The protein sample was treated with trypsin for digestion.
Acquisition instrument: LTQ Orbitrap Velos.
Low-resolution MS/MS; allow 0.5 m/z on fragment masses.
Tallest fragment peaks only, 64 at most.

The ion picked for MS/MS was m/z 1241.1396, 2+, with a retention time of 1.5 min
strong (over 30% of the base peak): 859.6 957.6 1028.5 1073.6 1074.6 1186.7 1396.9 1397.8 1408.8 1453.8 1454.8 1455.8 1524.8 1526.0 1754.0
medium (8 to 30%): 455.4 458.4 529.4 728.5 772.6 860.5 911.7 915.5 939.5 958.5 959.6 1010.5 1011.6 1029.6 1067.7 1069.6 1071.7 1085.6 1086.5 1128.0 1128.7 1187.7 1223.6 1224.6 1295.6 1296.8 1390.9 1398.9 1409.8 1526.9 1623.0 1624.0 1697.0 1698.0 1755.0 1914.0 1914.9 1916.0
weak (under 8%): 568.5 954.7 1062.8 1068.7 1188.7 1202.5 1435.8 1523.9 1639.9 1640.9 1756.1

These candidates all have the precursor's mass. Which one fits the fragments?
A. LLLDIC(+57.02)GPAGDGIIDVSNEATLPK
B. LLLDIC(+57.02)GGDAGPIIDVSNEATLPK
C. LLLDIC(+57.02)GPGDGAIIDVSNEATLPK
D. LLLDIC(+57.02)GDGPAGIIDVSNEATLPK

Choice B (LLLDIC(+57.02)GGDAGPIIDVSNEATLPK). Totals of matched b and y ions: 21 for A, 26 for B, 21 for C and 21 for D.

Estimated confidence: near certain
Fragment ions: 458.4 (y4), 529.4 (y5), 772.6 (y7), 859.6 (y8), 958.5 (y9), 1073.6 (y10), 1186.7 (y11), 1396.9 (y13), 1453.8 (y14), 1524.8 (y15), 1639.9 (y16), 1697.0 (y17), 1754.0 (y18), 1914.0 (y19), 1071.7 (y21²⁺), 1128.0 (y22²⁺), 455.4 (b4), 568.5 (b5), 728.5 (b6), 1028.5 (b10), 1085.6 (b11), 1295.6 (b13), 1408.8 (b14), 1523.9 (b15), 1623.0 (b16), 1435.8 (y14-H2O), 939.5 (b9-H2O), 1010.5 (b10-H2O), 1067.7 (b11-H2O), 1390.9 (b14-H2O), 957.6 (y19²⁺ or b9), 860.5 (y8 M+1), 959.6 (y9 M+1), 1029.6 (b10 M+1), 1068.7 (b11-H2O M+1), 1074.6 (y10 M+1), 1086.5 (b11 M+1), 1187.7 (y11 M+1), 1296.8 (b13 M+1), 1397.8 (y13 M+1), 1409.8 (b14 M+1), 1454.8 (y14 M+1), 1526.0 (y15 M+1), 1624.0 (b16 M+1), 1640.9 (y16 M+1), 1698.0 (y17 M+1), 1755.0 (y18 M+1), 1914.9 (y19 M+1)